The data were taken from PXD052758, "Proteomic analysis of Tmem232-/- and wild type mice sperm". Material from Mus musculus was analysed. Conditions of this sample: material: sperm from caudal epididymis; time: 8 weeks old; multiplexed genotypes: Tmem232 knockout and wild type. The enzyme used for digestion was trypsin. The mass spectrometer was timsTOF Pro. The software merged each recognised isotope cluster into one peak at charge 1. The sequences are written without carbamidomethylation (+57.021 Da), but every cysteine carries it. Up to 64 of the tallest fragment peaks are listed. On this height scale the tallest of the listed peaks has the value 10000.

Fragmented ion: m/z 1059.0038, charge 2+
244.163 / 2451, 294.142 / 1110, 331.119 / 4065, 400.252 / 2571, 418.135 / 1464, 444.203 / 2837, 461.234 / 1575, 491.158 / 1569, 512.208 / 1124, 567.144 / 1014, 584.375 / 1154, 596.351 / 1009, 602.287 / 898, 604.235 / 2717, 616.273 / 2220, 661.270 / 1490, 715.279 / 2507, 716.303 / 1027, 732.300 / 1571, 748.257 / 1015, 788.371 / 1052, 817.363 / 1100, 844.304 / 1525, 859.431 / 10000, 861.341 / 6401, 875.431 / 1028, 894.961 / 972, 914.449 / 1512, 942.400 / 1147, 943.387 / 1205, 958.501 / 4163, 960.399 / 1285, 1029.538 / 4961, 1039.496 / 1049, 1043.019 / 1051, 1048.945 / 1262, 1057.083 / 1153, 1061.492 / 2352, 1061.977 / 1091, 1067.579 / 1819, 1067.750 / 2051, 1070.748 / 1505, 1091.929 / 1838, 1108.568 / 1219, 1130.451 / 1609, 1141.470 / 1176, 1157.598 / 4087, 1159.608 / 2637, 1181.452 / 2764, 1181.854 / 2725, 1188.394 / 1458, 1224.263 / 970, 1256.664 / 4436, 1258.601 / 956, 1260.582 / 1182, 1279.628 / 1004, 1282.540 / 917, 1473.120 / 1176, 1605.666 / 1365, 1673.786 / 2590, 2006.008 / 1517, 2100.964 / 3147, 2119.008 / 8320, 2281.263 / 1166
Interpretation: NSEICQEVQAVCDALGVPK, 0.99
PTMs: only the fixed ones; Intensity explained: 47%; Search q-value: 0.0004; Protein match: Protein FAM98B (Fam98b, Q80VD1); Position in protein: 143-161; Precursor neutral mass: 2115.993 Da
Annotated peaks:
| m/z | ion |
|---|---|
| 244.163 | y2 +PK |
| 400.252 | y4 +GV |
| 584.375 | y6 +AL |
| 859.431 | y8 +CD |
| 958.501 | y9 +V |
| 1029.538 | y10 +A |
| 1157.598 | y11 +Q |
| 1256.664 | y12 +V |
| 1673.786 | y15 +CQE |
| 331.119 | b3 +NSE |
| 444.203 | b4 +I |
| 604.235 | b5 +C |
| 732.300 | b6 +Q |
| 861.341 | b7 +E |
| 960.399 | b8 +V |
| 715.279 | b6-NH3 |
| 844.304 | b7-NH3 |
| 942.400 | b8-H2O |
| 943.387 | b8-NH3 |
| 418.135 | CQE internal |